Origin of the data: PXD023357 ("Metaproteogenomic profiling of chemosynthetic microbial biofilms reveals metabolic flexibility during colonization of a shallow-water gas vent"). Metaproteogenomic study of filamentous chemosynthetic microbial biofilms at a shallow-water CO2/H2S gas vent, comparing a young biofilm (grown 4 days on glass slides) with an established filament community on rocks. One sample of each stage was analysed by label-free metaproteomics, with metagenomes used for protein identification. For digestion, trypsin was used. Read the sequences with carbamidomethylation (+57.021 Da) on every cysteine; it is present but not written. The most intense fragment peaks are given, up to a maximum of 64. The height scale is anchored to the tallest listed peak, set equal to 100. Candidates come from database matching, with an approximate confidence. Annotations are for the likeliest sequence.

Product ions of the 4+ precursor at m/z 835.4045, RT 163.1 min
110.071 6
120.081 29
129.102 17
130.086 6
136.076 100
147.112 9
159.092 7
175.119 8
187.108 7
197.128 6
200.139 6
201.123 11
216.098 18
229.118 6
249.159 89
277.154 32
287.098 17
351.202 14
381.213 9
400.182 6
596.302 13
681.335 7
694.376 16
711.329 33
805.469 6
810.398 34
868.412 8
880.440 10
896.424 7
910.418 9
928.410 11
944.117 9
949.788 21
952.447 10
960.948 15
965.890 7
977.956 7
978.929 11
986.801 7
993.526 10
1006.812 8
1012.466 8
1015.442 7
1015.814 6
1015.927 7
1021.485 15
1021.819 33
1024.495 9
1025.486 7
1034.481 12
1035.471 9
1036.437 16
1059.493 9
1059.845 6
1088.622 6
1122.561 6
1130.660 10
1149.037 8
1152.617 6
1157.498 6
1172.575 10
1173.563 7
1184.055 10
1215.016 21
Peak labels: none
Ranking: no confident match